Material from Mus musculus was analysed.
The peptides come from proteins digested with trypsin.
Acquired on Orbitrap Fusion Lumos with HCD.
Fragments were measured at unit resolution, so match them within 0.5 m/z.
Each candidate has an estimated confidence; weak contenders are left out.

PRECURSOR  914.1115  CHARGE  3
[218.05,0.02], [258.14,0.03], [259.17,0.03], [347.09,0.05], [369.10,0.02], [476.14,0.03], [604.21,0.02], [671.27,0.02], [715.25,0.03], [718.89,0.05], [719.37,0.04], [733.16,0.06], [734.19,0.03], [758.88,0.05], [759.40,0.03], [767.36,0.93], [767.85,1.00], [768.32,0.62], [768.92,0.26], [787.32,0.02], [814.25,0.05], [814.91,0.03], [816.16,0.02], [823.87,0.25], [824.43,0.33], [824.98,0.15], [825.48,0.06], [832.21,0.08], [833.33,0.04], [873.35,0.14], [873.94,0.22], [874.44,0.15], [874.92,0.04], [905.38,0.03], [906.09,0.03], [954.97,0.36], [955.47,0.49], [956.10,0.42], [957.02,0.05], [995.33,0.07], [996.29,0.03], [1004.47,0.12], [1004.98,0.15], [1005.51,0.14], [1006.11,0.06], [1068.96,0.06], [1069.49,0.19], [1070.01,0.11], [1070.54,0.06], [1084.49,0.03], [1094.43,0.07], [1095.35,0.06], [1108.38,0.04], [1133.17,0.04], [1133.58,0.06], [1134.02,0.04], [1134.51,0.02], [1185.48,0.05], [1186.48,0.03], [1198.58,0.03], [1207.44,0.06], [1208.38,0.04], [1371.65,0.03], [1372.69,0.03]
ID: GC(+57.02)EEQEVYVIPPPARPC(+57.02)SASGLPAR
P(correct): 0.99
Theoretical neutral mass: 2739.3109 Da | Mass error: +0.7 ppm | Intensity explained: 41% | Cleavages seen: 11 of 24 | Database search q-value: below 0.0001 | Protein match: Embryonal Fyn-associated substrate (Efs, Q64355) | Position in protein: 94-118 | Organism: Mus musculus | Order taken from the database: G1-C2, P12-S18, A19-R25
Fragment annotation:
- 218.05: b(2)
- 347.09: b(3)
- 476.14: b(4)
- 604.21: b(5)
- 671.27: y(7)
- 715.25: b(6)-H2O
- 718.89: y(14)^2
- 733.16: b(6)
- 734.19: b(6) iso1
- 767.85: y(15)^2
- 814.25: b(7)-H2O
- 824.43: y(16)^2
- 832.21: b(7)
- 833.33: b(7) iso1
- 873.94: y(17)^2
- 955.47: y(18)^2
- 995.33: b(8)
- 996.29: b(8) iso1
- 1004.98: y(19)^2
- 1069.49: y(20)^2
- 1094.43: b(9)
- 1095.35: b(9) iso1
- 1133.17: y(21)^2
- 1207.44: b(10)
- 1208.38: b(10) iso1